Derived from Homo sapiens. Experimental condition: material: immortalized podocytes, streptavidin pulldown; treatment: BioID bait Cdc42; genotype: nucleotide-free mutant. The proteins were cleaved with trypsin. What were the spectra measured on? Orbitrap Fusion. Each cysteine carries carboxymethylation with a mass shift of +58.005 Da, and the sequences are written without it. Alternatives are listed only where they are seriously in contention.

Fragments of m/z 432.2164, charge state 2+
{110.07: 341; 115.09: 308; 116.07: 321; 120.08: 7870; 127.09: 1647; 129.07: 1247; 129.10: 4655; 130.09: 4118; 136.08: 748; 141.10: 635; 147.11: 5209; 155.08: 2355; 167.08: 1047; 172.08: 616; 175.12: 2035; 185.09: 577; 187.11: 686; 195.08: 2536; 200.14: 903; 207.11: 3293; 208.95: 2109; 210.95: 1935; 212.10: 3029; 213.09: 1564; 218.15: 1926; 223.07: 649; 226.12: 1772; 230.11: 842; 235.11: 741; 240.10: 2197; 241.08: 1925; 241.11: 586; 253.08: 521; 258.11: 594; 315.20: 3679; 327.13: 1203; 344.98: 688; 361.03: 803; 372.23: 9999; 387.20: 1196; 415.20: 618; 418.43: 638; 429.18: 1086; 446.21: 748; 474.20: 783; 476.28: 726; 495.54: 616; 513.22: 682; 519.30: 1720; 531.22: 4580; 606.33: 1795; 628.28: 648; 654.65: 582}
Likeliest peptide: QESFGPAK [99%]
Formula: C38H58N10O13 | Calculated monoisotopic mass: 862.4185 Da | Mass error: -0.3 ppm | Share of listed intensity explained: 68% | Bond coverage: 6 of 7 | Protein: Cdc42 effector protein 3 (CDC42EP3, Q9UKI2) | Taxon: Homo sapiens | Precursor neutral mass: 862.418 Da
Fragment annotation:
imm. F 120.08
int(GP-CO) 127.09
y1-H2O 129.10
y1-NH3 130.09
y1 147.11
int(GP) 155.08
y2-H2O 200.14
int(SF-CO) 207.11
y2 218.15
int(GPA) 226.12
a2 230.11
int(SF) 235.11
b2-H2O 240.10
b2-NH3 241.08
b2 258.11
y3 315.20
b3-H2O 327.13
y4 372.23
b4-H2O 474.20
y5 519.30
b5-H2O 531.22
y6 606.33
b6-H2O 628.28